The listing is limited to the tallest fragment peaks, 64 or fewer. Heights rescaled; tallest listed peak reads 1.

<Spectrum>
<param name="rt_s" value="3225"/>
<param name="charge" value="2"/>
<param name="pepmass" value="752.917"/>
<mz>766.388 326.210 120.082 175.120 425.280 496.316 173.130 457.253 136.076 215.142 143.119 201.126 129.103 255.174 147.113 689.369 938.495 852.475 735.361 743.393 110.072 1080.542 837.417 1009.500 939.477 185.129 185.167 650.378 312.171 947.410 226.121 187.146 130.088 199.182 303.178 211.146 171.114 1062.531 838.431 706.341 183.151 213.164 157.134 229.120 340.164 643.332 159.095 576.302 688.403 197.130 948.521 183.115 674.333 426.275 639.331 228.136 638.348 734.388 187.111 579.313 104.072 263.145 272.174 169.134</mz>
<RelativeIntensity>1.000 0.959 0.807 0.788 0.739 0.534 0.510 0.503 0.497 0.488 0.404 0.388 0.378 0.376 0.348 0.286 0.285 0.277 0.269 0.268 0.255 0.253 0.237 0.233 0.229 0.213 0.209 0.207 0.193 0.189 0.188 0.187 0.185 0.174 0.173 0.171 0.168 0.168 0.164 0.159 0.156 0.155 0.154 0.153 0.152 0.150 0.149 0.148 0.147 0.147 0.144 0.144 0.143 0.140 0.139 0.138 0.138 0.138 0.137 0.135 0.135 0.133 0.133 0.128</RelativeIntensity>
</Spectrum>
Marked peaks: 175.12 y1 +R, 457.25 y4 +APN, 766.39 y7 +PPD, 837.42 y8 +A, 1009.50 y10 +AT, 1080.54 y11 +A, 255.17 b2 +[+27.9949]-LL, 326.21 b3 +A, 425.28 b4 +V, 496.32 b5 +A, 1062.53 y11-H2O, 650.38 b7-H2O
Match: [+27.9949]-LLAVAATAPPDAPNR
Probability correct: 0.90
Elemental formula: C66H109N19O21
Monoisotopic mass: 1503.8045 Da
Matched intensity: 34%
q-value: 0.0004
Protein match: Vinculin (VCL, P18206)
Location: 608-622
Taxon: Homo sapiens
Neutral mass: 1503.819 Da
Order not shown by the fragments: L1-L2, A6-T7, P9-D11, A12-N14

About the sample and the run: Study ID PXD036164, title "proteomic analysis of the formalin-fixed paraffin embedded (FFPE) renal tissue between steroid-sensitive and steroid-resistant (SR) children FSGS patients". Origin (species): Homo sapiens. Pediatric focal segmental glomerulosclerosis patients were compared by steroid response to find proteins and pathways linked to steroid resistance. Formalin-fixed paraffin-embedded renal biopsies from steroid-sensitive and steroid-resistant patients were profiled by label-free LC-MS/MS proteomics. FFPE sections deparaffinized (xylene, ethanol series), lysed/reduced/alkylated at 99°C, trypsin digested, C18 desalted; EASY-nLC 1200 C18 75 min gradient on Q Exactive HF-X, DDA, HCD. Sample details: material: kidney biopsy, formalin-fixed paraffin-embedded; clinical group: focal segmental glomerulosclerosis (children). Proteins were proteolysed with trypsin. Which fragmentation method? HCD.